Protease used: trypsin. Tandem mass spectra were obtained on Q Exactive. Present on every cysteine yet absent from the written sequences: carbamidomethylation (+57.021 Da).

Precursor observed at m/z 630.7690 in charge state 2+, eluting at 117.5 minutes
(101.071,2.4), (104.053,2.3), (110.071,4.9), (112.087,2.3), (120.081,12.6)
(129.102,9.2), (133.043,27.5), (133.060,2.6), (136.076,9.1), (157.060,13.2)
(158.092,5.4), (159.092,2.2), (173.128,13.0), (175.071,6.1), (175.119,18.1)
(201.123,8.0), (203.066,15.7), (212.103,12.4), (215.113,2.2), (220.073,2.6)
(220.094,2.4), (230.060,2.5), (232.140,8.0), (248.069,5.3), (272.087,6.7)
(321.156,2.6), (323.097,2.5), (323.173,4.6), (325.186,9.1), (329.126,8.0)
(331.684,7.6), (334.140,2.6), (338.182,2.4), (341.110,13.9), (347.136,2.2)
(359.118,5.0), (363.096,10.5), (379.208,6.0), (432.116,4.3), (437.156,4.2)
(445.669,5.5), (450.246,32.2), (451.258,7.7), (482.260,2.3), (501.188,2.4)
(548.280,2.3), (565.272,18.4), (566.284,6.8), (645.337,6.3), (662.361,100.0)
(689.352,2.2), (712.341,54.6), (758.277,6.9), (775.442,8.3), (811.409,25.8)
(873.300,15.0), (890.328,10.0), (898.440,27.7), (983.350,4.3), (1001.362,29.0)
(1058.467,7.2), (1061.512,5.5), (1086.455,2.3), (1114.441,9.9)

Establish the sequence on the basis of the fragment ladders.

Precursor record: m/z 630.7690 | charge 2+ | neutral mass 1259.523 Da.

y series, C-terminal end first, starting from the mass of water plus a proton (19.018):
y1 175.119: +156.101 = R
y2 232.140: +57.021 = G
y3 379.208: +147.068 = F
y4 450.246: +71.038 = A
y5 565.272: +115.026 = D
y6 712.341: +147.069 = F
y7 811.409: +99.068 = V
y8 898.440: +87.031 = S
y9 1058.467: +160.027 = C(+57.02)
End of the y ladder to MH+: 202.06 = possibly A + M, or D + S

b ions in order from the N-terminus, measured from a proton (1.007):
b2 203.066: +202.059 = possibly A + M, or D + S
b3 363.096: +160.030 = C(+57.02)

That gives (202.059 Da)CSVFDAFGR; these steps do not settle the rest.

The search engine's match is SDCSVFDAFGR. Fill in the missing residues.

SD accounts for the 202.059 gap (calc. 202.059).
Peptide mass: 1259.524 Da (calculated).

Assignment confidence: 99%
Annotation: 112.09 [Imm-R-17]; 120.08 [Imm-F]; 133.04 [Imm-C(cam)]; 158.09 [y1-17]; 175.07 [a2]; 175.12 [y1]; 203.07 [b2]; 215.11 [y2-17]; 232.14 [y2]; 329.13 [internal-CSV-18]; 334.14 [internal-FDA]; 347.14 [internal-CSV]; 363.10 [b3]; 379.21 [y3]; 432.12 [b4-18]; 450.25 [y4]; 565.27 [y5]; 712.34 [y6]; 811.41 [y7]; 898.44 [y8]; 1058.47 [y9]
Probably mixed in: SGMSHEEDQLIPNLYR, 3+, precursor 630.30. Ions: 338.18 [y2]; 662.36 [y5]; 758.28 [b7]; 775.44 [y6]; 873.30 [b8]; 1001.36 [b9]; 1114.44 [b10]